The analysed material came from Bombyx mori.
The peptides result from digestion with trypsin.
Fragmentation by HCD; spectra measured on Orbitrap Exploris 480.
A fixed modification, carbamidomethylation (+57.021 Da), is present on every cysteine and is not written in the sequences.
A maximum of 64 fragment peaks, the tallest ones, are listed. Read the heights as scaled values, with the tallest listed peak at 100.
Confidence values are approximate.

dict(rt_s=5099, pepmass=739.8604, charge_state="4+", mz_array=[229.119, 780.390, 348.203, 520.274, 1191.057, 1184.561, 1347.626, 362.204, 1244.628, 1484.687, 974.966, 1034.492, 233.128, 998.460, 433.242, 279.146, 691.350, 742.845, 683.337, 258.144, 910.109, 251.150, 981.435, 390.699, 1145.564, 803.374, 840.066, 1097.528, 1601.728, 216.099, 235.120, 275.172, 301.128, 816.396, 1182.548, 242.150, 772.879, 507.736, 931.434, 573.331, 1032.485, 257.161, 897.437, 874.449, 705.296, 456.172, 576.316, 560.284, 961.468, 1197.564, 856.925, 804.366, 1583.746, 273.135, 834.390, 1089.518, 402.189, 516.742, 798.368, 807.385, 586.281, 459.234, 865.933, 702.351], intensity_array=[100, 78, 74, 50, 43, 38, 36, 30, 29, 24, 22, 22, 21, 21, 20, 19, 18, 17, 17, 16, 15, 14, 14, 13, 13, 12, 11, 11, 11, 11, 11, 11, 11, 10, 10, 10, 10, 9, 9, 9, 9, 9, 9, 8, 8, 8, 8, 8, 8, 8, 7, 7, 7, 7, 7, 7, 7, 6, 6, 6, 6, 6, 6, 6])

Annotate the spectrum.
- y2, 275.17
- y3, 362.20
- y4, 433.24
- y5, 520.27
- y6, 683.34
- y7, 780.39
- y7^2, 390.70
- y8, 998.46
- y9, 1097.53
- y10, 1184.56
- y11, 1347.63
- y12, 1484.69
- y12^2, 742.85
- y13, 1583.75
- y20^2, 1191.06
- y21^3, 840.07
- y23^3, 910.11
- b2, 229.12
- b5, 576.32
- y2-H2O, 257.16
- y2-NH3, 258.14
- y8-NH3, 981.44
- y20-NH3^2, 1182.55
- b9-NH3^2, 507.74
- internal SQ, 216.10
- internal HP, 235.12
- internal LH, 251.15
- internal HY-CO, 273.14
- internal HY, 301.13
- internal PLH, 348.20
- internal PDQD, 456.17
- internal PLHPD, 560.28

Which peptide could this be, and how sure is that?
VEPLHPDQDQTLVHYSVW[Dioxidation]PYSASQK (90%)

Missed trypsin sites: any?
The peptide contains none.

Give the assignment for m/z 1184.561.
m/z 1184.561 is due to y10, that is, the last 10 residues (SVWPYSASQK), charge 1+.